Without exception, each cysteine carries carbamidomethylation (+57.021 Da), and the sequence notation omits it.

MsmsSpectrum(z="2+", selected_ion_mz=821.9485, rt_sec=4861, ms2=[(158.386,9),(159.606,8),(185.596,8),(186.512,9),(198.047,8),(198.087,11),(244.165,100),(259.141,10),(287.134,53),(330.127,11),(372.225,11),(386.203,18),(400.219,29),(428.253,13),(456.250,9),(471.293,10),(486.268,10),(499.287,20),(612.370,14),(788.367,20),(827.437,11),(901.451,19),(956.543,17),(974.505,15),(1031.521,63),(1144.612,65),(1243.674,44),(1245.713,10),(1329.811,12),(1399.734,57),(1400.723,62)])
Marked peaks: 244.165: y2 | 456.250: y4 | 827.437: y7 | 974.505: y8 | 1031.521: y9 | 1144.612: y10 | 1243.674: y11 | 287.134: b4 | 400.219: b5 | 499.287: b6 | 612.370: b7 | 1399.734: b14 | 198.087: b3-H2O | 259.141: a4 | 372.225: a5 | 471.293: a6
Putative IDs: {"ASGAIVIGFNTRPDPK": "secure"}
Chemical formula: C73H119N21O22
Theoretical neutral mass: 1641.8839 Da
Intensity explained: 69%
Cleavages seen: 8 of 15
Protein match: Translation initiation factor IF-2 (infB, O67825)
Protein positions: 654-669
Precursor neutral mass: 1641.882 Da
Order not fixed by the main ion series: A1-A4, N10-R12, P13-D14, P15-K16

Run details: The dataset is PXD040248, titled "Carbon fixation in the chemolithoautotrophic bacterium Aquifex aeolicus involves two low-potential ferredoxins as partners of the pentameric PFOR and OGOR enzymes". Origin (species): Aquifex aeolicus. Sample conditions: strain: VF5; material: cells; medium: SME mineral medium with H2/CO2 and thiosulfate; time: late exponential phase; extract: soluble fraction. Protease for the digest: trypsin. MS/MS on Q Exactive, fragmentation by HCD.